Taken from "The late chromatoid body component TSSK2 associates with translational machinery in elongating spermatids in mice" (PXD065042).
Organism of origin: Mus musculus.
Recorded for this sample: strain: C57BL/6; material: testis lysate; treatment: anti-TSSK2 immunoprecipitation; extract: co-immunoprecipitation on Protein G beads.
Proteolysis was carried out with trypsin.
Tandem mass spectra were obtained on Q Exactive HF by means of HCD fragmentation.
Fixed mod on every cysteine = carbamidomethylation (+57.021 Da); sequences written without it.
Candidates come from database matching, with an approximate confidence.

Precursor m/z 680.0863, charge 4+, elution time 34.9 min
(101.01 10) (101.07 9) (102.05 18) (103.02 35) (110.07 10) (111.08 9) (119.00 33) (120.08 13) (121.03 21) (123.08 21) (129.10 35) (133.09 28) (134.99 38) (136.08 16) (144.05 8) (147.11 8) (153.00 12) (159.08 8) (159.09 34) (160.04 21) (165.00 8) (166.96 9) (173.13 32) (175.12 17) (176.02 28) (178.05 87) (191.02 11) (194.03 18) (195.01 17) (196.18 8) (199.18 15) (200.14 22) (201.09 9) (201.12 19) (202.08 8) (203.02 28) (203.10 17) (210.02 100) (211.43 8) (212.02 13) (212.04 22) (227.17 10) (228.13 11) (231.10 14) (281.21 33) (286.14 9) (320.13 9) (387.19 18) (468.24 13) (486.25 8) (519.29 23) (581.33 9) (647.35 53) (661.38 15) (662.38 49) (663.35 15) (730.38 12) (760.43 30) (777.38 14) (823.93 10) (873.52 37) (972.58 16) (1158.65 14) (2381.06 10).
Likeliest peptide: TEEQIAAEEAWYETEKVWLVHR 0.60
Fragment annotation: 175.12 (y1), 730.38 (y11^2+), 231.10 (b2), 203.10 (a2), 101.07 (Imm-Q), 102.05 (Imm-E), 110.07 (Imm-H), 136.08 (Imm-Y), 159.09 (Imm-W)
Likely also present: SLGEVLLPVFER, charge 2, m/z 679.89; its peaks: 201.12 (b2), 387.19 (b4), 486.25 (b5), 647.35 (y5), 760.43 (y6), 873.52 (y7), 972.58 (y8), 1158.65 (y10)